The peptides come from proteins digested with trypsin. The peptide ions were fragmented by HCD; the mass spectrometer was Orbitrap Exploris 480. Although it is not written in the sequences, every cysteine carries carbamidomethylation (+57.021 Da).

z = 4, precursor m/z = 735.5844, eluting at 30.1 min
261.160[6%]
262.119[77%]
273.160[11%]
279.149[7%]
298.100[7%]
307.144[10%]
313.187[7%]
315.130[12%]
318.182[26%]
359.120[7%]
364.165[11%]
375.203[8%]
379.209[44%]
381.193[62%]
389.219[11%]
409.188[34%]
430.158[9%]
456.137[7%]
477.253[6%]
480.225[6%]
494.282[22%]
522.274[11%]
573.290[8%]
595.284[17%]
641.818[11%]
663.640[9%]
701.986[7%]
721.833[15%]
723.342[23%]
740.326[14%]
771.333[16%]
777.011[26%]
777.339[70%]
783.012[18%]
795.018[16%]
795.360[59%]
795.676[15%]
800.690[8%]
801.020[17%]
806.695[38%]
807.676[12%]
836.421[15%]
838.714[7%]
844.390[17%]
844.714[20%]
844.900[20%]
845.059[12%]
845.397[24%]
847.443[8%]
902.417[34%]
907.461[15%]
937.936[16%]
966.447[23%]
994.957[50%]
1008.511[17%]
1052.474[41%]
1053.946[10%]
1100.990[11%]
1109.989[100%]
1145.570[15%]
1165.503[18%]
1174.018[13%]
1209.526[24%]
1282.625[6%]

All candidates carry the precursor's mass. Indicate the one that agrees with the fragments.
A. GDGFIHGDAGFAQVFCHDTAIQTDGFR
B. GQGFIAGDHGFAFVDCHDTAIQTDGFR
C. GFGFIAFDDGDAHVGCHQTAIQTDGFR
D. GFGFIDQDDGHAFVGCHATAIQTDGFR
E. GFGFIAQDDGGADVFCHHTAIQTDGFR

Candidate E.

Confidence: 99%
Fragment assignments: 261.16 int(FI), 262.12 b3, 313.19 int(IAQ), 315.13 int(AQD), 318.18 int(GFI), 359.12 int(QDD), 379.21 y3, 381.19 a4, 389.22 int(GFIA), 409.19 b4, 430.16 int(AQDD), 522.27 b5, 573.29 y10(2+), 595.28 y5, 641.82 y11(2+), 663.64 y18(3+), 701.99 y19(3+), 721.83 y12(2+), 723.34 y6, 740.33 y20(3+), 783.01 y21(3+), 795.36 y13(2+), 806.70 y22(3+), 836.42 y7, 844.39 y23(3+), 844.90 y14(2+), 845.40 y14(2+) M+1, 902.42 y15(2+), 907.46 y8, 937.94 y16(2+), 966.45 y17(2+), 994.96 y18(2+), 1008.51 y9, 1052.47 y19(2+), 1109.99 y20(2+), 1145.57 y10, 1165.50 y21-NH3(2+), 1174.02 y21(2+), 1209.53 y22(2+), 1282.63 y11